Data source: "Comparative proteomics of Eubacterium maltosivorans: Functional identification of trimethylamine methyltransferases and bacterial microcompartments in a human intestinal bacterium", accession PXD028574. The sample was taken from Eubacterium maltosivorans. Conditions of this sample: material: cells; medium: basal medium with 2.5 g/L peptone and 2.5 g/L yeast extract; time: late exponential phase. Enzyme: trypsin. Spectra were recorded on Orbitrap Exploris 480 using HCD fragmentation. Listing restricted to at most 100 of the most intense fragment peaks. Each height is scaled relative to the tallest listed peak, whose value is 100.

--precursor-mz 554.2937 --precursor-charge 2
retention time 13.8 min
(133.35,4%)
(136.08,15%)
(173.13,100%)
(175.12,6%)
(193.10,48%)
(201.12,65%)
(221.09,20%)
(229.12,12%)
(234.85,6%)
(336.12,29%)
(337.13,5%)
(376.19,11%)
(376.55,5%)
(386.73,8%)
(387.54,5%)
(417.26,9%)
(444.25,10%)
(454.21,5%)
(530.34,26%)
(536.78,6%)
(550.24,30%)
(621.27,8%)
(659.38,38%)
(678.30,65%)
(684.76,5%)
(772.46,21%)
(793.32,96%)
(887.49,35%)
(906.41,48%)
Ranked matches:
  GYDLELNRK - high, 99%
Elemental formula: C48H78N14O16
Calculated monoisotopic mass: 1106.5720 Da
Bond coverage: 5 of 8
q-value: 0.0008
Protein match: Imidazole glycerol phosphate synthase subunit HisF (hisF, A0A4P9C999)
Residues: 182-190
Species: Eubacterium maltosivorans
Stretches of unproven order: G1-Y2, N7-K9
Interpreted peaks: 417.26 [y3], 530.34 [y4], 659.38 [y5], 772.46 [y6], 386.73 [y6^2], 887.49 [y7], 444.25 [y7^2], 221.09 [b2], 336.12 [b3], 193.10 [a2], 136.08 [imm(Y)]